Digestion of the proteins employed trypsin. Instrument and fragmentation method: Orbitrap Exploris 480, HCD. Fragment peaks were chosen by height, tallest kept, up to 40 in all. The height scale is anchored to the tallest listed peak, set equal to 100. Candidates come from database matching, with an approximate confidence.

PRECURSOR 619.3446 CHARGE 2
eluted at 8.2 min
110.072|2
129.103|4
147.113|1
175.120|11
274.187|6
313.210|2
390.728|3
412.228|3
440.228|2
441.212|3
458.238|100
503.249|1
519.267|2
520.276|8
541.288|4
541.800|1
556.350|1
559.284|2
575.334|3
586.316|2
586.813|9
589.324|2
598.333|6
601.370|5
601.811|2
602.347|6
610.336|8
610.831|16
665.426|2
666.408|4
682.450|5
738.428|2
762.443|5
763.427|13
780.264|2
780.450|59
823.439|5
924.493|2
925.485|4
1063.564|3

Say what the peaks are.
175.120 (y1+ +R), 458.238 (y4+ +PGE), 925.485 (y9+), 541.288 (y10++ +R), 313.210 (b2+ +RR), 665.426 (b6+), 780.450 (b7+ +D), 390.728 (b7++), 1063.564 (b10+ +PGE), 440.228 (y4-H2O+), 441.212 (y4-NH3+), 762.443 (b7-H2O+), 763.427 (b7-NH3+), 610.336 (p-H2O++), 610.831 (p-NH3++)

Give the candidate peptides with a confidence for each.
RRPAIADPGER, probability 98%

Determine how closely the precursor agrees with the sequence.
Compared with the calculated m/z (619.3416), the error amounts to +4.8 ppm.

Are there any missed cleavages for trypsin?
1 altogether: after R1.

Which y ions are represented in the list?
y1, y4, y9 and y10.

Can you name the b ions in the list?
b2, b6, b7 and b10.